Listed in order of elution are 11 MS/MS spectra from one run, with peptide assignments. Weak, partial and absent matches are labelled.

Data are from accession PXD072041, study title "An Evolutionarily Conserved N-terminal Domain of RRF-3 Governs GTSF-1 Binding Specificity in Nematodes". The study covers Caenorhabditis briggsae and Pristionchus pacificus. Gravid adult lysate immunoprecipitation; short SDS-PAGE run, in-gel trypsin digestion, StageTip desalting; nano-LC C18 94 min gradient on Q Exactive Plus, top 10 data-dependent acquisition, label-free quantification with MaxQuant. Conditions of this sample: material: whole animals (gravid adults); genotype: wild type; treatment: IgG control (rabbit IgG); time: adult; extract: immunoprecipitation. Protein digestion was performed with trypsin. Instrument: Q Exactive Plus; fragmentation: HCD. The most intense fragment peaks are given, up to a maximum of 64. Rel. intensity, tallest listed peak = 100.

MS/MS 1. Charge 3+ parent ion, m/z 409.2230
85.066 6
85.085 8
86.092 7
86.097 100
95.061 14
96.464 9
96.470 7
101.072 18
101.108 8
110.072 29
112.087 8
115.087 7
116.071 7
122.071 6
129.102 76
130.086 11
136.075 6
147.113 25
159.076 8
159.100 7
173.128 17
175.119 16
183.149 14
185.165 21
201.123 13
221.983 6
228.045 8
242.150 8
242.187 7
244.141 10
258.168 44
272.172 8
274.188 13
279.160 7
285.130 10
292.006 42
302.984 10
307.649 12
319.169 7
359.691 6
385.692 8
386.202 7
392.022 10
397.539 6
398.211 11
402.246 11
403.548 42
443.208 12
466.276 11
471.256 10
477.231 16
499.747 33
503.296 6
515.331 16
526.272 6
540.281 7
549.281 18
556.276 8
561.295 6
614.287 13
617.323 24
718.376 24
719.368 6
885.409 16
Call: KVIDGVHSQDK
Conf.: near certain, 98%
Also possible: none
Explained intensity: 46%
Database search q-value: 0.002
Species: Pristionchus pacificus
Fragment assignments: 86.10 [immonium L/I], 101.07 [immonium Q], 101.11 [a1], 110.07 [immonium H], 129.10 [y1-H2O], 130.09 [y1-NH3], 147.11 [y1], 307.65 [y5^2], 385.69 [y7^2], 403.55 [prec-NH3^3], 443.21 [y8^2], 477.23 [y4], 499.75 [y9^2], 540.28 [b10^2], 549.28 [y10^2], 614.29 [y5], 885.41 [y8]

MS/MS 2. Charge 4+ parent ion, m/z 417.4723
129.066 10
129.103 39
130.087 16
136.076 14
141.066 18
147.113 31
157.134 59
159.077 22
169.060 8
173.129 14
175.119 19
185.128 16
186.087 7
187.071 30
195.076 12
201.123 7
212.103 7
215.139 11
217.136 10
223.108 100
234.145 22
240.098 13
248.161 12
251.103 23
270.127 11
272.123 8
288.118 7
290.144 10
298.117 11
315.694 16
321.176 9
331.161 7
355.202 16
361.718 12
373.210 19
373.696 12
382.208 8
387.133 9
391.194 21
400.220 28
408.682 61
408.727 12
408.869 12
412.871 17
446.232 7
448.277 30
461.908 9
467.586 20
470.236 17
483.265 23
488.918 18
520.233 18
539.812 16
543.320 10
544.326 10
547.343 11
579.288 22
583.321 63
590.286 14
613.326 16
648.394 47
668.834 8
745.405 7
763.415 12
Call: ALEQM[+15.9949]LNRPGEHKK
Conf.: likely, 70%
Also possible: none
Fragment assignments: 129.10 [y1-H2O], 130.09 [y1-NH3], 147.11 [y1], 157.13 [a2], 185.13 [b2], 483.27 [y8^2], 539.81 [y9^2], 613.33 [y10^2]

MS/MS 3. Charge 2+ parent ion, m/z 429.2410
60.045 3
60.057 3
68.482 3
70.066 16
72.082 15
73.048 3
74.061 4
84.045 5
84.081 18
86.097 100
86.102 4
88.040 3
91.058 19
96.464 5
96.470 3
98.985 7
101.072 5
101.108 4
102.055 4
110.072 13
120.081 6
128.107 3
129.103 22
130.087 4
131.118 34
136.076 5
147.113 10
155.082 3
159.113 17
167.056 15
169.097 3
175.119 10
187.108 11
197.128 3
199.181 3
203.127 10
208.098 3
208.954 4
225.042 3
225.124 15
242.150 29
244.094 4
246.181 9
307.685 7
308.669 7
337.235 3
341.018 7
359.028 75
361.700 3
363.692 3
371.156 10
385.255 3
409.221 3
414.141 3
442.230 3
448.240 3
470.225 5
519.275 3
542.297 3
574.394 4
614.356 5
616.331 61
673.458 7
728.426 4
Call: LQPASDVK
Conf.: likely, 80%
Also possible: none
Fragment assignments: 60.05 [immonium S], 70.07 [immonium P], 72.08 [immonium V], 84.05 [immonium Q-NH3], 84.08 [immonium K-NH3], 86.10 [immonium L/I], 88.04 [immonium D], 101.07 [immonium Q], 101.11 [immonium K], 129.10 [y1-H2O], 130.09 [y1-NH3], 147.11 [y1], 169.10 [int(PA)], 225.12 [b2-NH3], 242.15 [b2], 246.18 [y2], 308.67 [y6^2], 363.69 [y7-H2O^2], 371.16 [int(PASD)], 448.24 [y4], 470.23 [int(PASDV)], 519.28 [y5], 616.33 [y6]

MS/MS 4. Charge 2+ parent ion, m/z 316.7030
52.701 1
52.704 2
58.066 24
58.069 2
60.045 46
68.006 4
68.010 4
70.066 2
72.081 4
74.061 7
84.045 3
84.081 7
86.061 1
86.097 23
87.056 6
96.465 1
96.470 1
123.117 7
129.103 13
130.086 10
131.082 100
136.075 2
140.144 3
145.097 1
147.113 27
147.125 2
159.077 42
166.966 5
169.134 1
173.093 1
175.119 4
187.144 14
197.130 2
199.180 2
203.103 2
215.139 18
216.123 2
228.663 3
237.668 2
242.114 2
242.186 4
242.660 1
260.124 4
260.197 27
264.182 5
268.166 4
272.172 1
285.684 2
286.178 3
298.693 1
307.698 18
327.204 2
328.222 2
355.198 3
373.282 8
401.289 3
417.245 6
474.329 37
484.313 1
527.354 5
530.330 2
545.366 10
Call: unknown

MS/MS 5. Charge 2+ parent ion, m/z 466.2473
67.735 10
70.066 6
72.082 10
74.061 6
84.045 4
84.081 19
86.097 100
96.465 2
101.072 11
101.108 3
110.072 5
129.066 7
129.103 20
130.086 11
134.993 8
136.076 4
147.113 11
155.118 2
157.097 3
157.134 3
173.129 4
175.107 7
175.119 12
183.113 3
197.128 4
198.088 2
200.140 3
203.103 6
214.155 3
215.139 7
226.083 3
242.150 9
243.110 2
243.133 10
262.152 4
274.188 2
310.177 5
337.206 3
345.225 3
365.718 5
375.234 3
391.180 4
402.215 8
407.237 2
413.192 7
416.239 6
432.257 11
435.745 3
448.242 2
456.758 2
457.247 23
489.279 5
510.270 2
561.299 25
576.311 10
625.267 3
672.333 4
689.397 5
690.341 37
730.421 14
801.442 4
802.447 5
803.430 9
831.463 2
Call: GAIEESAVR
Conf.: very likely, 90%
Also possible: QLEEERK, long shot, 5%
Explained intensity: 51%
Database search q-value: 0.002
Species: Pristionchus pacificus
Fragment assignments, assuming the first: 72.08 [immonium V], 84.05 [immonium E-H2O], 86.10 [immonium L/I], 101.07 [a2], 129.07 [b2], 175.12 [y1], 214.16 [a3], 215.14 [int(IE-CO)], 242.15 [b3], 243.13 [int(IE)], 274.19 [y2], 345.23 [y3], 402.22 [y7^2], 432.26 [y4], 561.30 [y5], 672.33 [y6-H2O], 690.34 [y6], 803.43 [y7]

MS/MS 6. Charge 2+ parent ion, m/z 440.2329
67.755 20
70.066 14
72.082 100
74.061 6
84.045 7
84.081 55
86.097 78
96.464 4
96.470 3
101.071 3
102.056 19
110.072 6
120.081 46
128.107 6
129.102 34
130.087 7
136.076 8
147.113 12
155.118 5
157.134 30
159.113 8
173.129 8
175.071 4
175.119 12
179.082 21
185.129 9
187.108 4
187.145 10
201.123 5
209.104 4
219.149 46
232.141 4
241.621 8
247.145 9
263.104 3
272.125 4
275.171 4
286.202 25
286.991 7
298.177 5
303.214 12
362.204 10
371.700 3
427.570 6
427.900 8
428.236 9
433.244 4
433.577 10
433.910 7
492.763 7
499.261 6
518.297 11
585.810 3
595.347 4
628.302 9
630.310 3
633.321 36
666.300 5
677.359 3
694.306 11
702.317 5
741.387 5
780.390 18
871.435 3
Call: VFDGVSQK
Conf.: very likely, 90%
Also possible: none
Explained intensity: 47%
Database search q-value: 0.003
Species: Pristionchus pacificus
Fragment assignments: 72.08 [immonium V], 84.05 [immonium Q-NH3], 84.08 [immonium K-NH3], 101.07 [immonium Q], 120.08 [immonium F], 129.10 [y1-H2O], 130.09 [y1-NH3], 147.11 [y1], 219.15 [a2], 247.15 [b2], 272.13 [int(DGV)], 275.17 [y2], 362.20 [y3], 518.30 [y5], 633.32 [y6], 780.39 [y7]

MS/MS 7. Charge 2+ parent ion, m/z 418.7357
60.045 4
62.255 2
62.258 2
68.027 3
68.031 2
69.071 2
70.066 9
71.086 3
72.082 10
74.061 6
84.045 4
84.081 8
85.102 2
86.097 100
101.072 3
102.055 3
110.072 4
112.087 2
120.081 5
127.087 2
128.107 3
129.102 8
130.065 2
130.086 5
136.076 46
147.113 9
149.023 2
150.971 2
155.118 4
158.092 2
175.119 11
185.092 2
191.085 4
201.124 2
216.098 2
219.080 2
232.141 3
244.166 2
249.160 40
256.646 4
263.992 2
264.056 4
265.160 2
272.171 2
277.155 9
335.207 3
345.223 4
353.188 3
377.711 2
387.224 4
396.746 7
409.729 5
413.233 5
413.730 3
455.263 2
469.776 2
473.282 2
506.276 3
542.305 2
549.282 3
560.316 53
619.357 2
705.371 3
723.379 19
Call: IYSQIGR
Conf.: very likely, 95%
Also possible: none
Explained intensity: 67%
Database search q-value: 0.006
Fragment assignments: 60.05 [immonium S], 84.05 [immonium Q-NH3], 86.10 [immonium L/I], 101.07 [immonium Q], 112.09 [immonium R-NH3], 136.08 [immonium Y], 158.09 [y1-NH3], 175.12 [y1], 216.10 [int(SQ)], 232.14 [y2], 249.16 [a2], 277.16 [b2], 345.22 [y3], 353.19 [y6-H2O^2], 409.73 [prec-H2O^2], 473.28 [y4], 542.31 [y5-H2O], 560.32 [y5], 705.37 [y6-H2O], 723.38 [y6]

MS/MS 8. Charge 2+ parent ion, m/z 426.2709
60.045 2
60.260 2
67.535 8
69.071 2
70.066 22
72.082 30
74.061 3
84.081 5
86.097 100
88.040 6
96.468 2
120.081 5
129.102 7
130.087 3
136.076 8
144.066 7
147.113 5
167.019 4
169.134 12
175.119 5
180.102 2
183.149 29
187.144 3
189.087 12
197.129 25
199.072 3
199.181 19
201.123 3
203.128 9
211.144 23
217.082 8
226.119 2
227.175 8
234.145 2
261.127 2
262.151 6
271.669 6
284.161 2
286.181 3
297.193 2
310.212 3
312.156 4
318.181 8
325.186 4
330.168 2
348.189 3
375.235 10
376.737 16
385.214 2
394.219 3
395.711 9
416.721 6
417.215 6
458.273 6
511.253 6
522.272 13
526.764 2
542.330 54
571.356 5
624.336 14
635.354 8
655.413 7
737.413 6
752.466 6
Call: VPIPGAVAK
Conf.: toss-up, 50%
Also possible: none
Fragment assignments: 70.07 [immonium P], 72.08 [immonium V], 84.08 [immonium K-NH3], 86.10 [immonium L/I], 129.10 [y1-H2O], 130.09 [y1-NH3], 147.11 [y1], 169.13 [a2], 183.15 [int(PI-CO)], 197.13 [b2], 201.12 [y2-NH3], 211.14 [int(PI)], 226.12 [int(PGA)], 271.67 [y6^2], 310.21 [b3], 325.19 [int(PGAV)], 376.74 [y8^2], 542.33 [y6], 655.41 [y7], 752.47 [y8]

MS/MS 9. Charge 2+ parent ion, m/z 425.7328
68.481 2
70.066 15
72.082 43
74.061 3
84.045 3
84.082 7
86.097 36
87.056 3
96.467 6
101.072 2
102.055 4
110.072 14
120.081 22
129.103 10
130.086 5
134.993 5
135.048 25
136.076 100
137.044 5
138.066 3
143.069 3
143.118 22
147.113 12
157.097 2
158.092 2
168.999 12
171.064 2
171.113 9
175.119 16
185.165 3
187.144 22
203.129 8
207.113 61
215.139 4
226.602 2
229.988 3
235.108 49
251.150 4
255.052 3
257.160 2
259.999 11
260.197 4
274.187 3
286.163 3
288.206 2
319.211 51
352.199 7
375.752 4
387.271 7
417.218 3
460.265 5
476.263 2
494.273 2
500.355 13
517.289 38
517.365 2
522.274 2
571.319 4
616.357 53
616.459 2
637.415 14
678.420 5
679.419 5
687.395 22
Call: unidentified

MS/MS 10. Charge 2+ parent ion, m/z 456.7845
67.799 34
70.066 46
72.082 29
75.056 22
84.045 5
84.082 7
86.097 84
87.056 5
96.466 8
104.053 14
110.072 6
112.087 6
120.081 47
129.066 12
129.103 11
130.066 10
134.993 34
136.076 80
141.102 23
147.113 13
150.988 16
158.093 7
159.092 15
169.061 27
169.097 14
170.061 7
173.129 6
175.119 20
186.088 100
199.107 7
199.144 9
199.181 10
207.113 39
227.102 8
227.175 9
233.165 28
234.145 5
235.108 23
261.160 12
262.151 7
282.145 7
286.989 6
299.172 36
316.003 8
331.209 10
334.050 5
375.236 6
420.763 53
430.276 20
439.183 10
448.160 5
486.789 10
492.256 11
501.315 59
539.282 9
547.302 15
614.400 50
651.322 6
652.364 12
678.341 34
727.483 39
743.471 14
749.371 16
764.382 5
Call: GQLLAVVGR
Conf.: very likely, 95%
Also possible: none
Explained intensity: 38%
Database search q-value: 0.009
Species: Pristionchus pacificus
Fragment assignments: 72.08 [immonium V], 84.05 [immonium Q-NH3], 86.10 [immonium L/I], 112.09 [immonium R-NH3], 158.09 [a2], 169.06 [b2-NH3], 175.12 [y1], 186.09 [b2], 282.15 [b3-NH3], 299.17 [b3], 331.21 [y3], 430.28 [y4], 501.32 [y5], 614.40 [y6], 727.48 [y7]

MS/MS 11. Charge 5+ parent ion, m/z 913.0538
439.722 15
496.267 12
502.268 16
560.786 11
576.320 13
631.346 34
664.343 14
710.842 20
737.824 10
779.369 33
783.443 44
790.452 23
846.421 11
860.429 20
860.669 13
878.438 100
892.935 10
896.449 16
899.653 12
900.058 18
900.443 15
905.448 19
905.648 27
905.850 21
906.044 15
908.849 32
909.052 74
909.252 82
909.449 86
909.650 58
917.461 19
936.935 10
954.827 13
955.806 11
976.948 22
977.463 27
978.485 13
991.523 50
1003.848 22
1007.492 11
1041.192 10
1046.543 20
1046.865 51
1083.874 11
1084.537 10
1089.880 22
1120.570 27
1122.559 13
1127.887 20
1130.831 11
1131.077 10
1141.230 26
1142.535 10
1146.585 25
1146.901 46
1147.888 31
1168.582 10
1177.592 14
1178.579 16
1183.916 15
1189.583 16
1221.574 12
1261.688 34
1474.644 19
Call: no peptide assigned